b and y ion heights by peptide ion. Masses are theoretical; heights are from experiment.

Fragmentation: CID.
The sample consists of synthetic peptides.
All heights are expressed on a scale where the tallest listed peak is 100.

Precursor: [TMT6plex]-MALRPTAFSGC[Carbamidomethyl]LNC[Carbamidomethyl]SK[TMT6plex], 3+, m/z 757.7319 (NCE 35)
mass: 312.173, intensity: 4, ann: y3²⁺
mass: 351.220, intensity: 10, ann: b4²⁺
mass: 361.211, intensity: 14, ann: b1
mass: 376.276, intensity: 22, ann: y1
mass: 432.248, intensity: 8, ann: b2
mass: 463.308, intensity: 46, ann: y2
mass: 485.789, intensity: 4, ann: b7²⁺
mass: 505.752, intensity: 2, ann: y6²⁺
mass: 545.332, intensity: 16, ann: b3
mass: 559.323, intensity: 10, ann: b8²⁺
mass: 577.778, intensity: 2, ann: y8²⁺
mass: 602.839, intensity: 10, ann: b9²⁺
mass: 623.338, intensity: 78, ann: y3
mass: 631.350, intensity: 6, ann: b10²⁺
mass: 651.313, intensity: 2, ann: y9²⁺
mass: 686.831, intensity: 4, ann: y10²⁺
mass: 701.433, intensity: 22, ann: b4
mass: 711.365, intensity: 76, ann: b11²⁺
mass: 737.381, intensity: 100, ann: y4
mass: 767.907, intensity: 12, ann: b12²⁺
mass: 785.881, intensity: 2, ann: y12²⁺
mass: 824.929, intensity: 70, ann: b13²⁺
mass: 850.465, intensity: 40, ann: y5
mass: 863.932, intensity: 12, ann: y13²⁺
mass: 899.533, intensity: 4, ann: b6
mass: 904.944, intensity: 42, ann: b14²⁺
mass: 948.460, intensity: 18, ann: b15²⁺
mass: 955.993, intensity: 34, ann: y15²⁺
mass: 970.571, intensity: 4, ann: b7
mass: 1010.496, intensity: 6, ann: y6
mass: 1067.518, intensity: 12, ann: y7
mass: 1117.639, intensity: 4, ann: b8
mass: 1154.550, intensity: 16, ann: y8
mass: 1204.671, intensity: 4, ann: b9
mass: 1261.693, intensity: 10, ann: b10
mass: 1301.618, intensity: 2, ann: y9
mass: 1372.655, intensity: 2, ann: y10
mass: 1421.723, intensity: 6, ann: b11
mass: 1570.755, intensity: 4, ann: y12
mass: 1648.850, intensity: 6, ann: b13

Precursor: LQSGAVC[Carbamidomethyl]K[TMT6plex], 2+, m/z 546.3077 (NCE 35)
mass: 242.150, intensity: 29, ann: b2
mass: 329.182, intensity: 14, ann: b3
mass: 353.710, intensity: 1, ann: y4²⁺
mass: 376.276, intensity: 29, ann: y1
mass: 386.203, intensity: 1, ann: b4
mass: 425.736, intensity: 43, ann: y6²⁺
mass: 457.241, intensity: 17, ann: b5
mass: 489.766, intensity: 11, ann: y7²⁺
mass: 536.306, intensity: 83, ann: y2
mass: 556.309, intensity: 11, ann: b6
mass: 635.375, intensity: 56, ann: y3
mass: 706.412, intensity: 11, ann: y4
mass: 716.340, intensity: 8, ann: b7
mass: 763.433, intensity: 25, ann: y5
mass: 850.465, intensity: 100, ann: y6

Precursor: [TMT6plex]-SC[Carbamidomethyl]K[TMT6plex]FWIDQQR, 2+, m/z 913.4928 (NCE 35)
mass: 431.236, intensity: 57, ann: y3
mass: 477.233, intensity: 2, ann: b2
mass: 546.263, intensity: 7, ann: y4
mass: 584.323, intensity: 2, ann: b5²⁺
mass: 640.865, intensity: 4, ann: b6²⁺
mass: 659.347, intensity: 4, ann: y5
mass: 698.378, intensity: 26, ann: b7²⁺
mass: 755.395, intensity: 7, ann: y9²⁺
mass: 762.408, intensity: 4, ann: b8²⁺
mass: 826.437, intensity: 16, ann: b9²⁺
mass: 834.491, intensity: 16, ann: b3
mass: 845.426, intensity: 7, ann: y6
mass: 981.559, intensity: 10, ann: b4
mass: 992.495, intensity: 6, ann: y7
mass: 1167.639, intensity: 8, ann: b5
mass: 1280.723, intensity: 6, ann: b6
mass: 1349.753, intensity: 4, ann: y8
mass: 1395.750, intensity: 100, ann: b7
mass: 1509.783, intensity: 2, ann: y9
mass: 1523.808, intensity: 5, ann: b8
mass: 1651.867, intensity: 11, ann: b9